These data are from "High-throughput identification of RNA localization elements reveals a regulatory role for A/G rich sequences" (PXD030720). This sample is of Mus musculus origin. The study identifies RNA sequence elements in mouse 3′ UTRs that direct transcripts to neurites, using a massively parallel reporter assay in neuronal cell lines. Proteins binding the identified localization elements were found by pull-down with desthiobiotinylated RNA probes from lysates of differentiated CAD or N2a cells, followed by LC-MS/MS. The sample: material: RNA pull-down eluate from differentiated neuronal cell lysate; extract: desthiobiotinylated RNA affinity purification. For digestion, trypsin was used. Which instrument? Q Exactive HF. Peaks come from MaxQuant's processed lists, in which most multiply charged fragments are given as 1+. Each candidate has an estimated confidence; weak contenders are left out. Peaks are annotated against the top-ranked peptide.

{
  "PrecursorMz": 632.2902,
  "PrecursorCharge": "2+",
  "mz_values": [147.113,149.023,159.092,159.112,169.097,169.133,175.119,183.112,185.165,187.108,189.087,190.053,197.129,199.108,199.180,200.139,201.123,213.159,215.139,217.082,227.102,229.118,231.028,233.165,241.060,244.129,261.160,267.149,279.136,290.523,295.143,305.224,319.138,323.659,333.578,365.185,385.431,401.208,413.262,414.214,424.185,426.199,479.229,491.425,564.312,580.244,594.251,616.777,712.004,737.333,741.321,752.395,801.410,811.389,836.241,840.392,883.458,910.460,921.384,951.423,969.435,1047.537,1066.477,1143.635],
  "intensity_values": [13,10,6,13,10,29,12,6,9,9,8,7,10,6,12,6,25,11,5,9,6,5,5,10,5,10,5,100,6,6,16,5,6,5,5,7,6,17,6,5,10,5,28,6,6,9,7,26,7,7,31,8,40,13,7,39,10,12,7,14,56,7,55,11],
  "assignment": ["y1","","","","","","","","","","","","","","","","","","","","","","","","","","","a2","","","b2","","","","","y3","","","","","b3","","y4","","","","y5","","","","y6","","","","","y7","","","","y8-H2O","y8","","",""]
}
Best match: FFEVFDNSMK 99%
Formula: C59H82N12O17S
Calculated monoisotopic mass: 1262.5642 Da
Error: +1.3 ppm
Explained intensity: 37%